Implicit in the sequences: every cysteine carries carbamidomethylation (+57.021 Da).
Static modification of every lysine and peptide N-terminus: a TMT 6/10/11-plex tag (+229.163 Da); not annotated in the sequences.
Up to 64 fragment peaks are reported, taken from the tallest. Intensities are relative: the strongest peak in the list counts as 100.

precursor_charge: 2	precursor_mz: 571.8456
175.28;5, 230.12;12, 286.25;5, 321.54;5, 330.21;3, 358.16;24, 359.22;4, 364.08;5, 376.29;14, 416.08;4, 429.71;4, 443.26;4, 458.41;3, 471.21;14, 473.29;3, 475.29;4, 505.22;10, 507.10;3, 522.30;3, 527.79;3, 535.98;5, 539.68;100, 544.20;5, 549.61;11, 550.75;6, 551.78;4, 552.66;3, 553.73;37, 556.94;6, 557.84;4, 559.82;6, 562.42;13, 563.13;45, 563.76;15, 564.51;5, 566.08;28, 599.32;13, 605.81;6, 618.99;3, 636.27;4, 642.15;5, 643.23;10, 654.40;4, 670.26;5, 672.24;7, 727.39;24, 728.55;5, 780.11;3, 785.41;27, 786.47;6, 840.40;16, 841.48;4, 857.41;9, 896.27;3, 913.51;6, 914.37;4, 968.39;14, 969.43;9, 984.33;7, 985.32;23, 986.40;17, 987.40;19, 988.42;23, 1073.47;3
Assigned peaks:
y_3 416.08
y_4 544.20
y_5 672.24
y_6 785.41
b_1 358.16
b_2 471.21
b_3 599.32
b_4 727.39
b_5 840.40
b_6 968.39
a_1 330.21
a_2 443.26
prec-H2O(2+) 563.13
prec-NH3(2+) 563.76
b_1 iso1 359.22
b_4 iso1 728.55
y_6 iso1 786.47
b_5 iso1 841.48
b_6 iso1 969.43
Call: QLQQLQR - 99%
Modifications: only the fixed ones | Calculated mass: 1141.6770 Da | Mass error: -0.3 ppm | Intensity explained: 34% | Bond coverage: 6 of 6 | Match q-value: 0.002 | Protein's organism: Mus musculus | Order not shown by the fragments: none

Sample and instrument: The study covers Homo sapiens and Mus musculus. The study asks how loss or mutation of the proteasome shuttle UBQLN2, linked to familial ALS/FTD, changes the proteome of mouse neural tissue. This dataset is one TMT10-plex of hippocampus from Ubqln2 knockout and wild-type littermate male mice. It was split into 12 high-pH reversed-phase fractions, each analysed by SPS-MS3. Conditions of this sample: material: hippocampus; tmt channels: Ubqln2 knockout and wild type littermates mixed; method: TMT10-plex SPS-MS3, Orbitrap Fusion; fraction: 5. The proteins underwent trypsin digestion. Dissociation method: CID. MS2 resolution: low (0.5 m/z tolerance).